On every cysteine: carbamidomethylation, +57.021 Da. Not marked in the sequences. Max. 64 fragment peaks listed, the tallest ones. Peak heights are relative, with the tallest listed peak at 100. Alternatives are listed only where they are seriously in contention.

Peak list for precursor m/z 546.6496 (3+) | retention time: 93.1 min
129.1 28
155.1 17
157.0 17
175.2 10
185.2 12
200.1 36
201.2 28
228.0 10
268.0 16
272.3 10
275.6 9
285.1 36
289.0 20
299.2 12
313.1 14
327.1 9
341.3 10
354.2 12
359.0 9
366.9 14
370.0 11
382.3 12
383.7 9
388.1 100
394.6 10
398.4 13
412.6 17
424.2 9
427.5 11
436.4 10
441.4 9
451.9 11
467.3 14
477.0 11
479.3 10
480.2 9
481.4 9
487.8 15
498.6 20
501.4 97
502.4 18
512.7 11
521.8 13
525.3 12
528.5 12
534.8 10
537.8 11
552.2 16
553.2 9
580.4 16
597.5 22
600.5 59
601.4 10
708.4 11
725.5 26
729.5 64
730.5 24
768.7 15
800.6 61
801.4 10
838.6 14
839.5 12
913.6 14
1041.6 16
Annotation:
b2: 129.1
y1: 175.2
b3: 200.1
y2: 289.0
b4: 313.1
y3: 388.1
b5: 427.5
y4: 501.4
y4 isotope: 502.4
b7-NH3: 580.4
b7: 597.5
y5: 600.5
y5 isotope: 601.4
b8: 725.5
y6: 729.5
y6 isotope: 730.5
y7: 800.6
b9: 838.6
y8: 913.6
y9: 1041.6
Sequences that fit:
1. GAALNAVQIAEVLVNR (99%)
PTMs: none | Error: +0.6 ppm | Share of listed intensity explained: 54% | Precursor neutral mass: 1636.927 Da | Order not shown by the fragments: G1-A2, A6-V7

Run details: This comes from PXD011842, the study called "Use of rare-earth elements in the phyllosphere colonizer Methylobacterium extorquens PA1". Organism(s): Methylorubrum extorquens PA1. The sample: strain: PA1; material: bacterial cells; setting: in planta (Arabidopsis thaliana phyllosphere). Protease used: trypsin. Which instrument and fragmentation? Orbitrap Fusion and HCD. Fragment m/z values are accurate only to about 0.5.